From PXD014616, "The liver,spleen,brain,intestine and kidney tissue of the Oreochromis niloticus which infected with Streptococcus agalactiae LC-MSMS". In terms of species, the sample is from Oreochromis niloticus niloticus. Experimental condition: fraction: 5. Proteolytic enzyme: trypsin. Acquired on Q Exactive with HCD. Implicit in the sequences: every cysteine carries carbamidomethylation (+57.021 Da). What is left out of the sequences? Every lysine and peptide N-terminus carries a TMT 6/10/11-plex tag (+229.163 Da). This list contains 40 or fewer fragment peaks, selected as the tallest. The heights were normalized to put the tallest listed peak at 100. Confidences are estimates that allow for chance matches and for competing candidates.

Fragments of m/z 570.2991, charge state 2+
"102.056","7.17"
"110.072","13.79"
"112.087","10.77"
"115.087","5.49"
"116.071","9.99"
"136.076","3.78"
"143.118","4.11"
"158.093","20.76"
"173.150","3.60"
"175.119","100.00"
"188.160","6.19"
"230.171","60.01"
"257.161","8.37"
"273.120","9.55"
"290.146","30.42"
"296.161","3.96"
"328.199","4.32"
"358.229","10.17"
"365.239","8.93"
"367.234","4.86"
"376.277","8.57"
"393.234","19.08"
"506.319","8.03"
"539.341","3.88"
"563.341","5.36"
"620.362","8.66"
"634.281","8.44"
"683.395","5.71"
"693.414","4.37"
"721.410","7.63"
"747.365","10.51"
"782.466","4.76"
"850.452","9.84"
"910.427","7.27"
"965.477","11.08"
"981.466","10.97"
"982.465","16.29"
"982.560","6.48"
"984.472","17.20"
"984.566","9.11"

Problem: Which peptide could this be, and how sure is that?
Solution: YLGGTEDR, high

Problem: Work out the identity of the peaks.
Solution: imm(E) 102.056; imm(R-17) 112.087; imm(Y) 136.076; y1-17 158.093; y1 175.119; cleaved tag 230.171; y2-17 273.120; y2 290.146; a1 365.239; b1 393.234; b2 506.319; b3 563.341; b4 620.362; y6 634.281; a5 693.414; b5 721.410; y7 747.365; b6 850.452; b7 965.477

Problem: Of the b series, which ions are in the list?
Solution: b1, b2, b3, b4, b5, b6 and b7.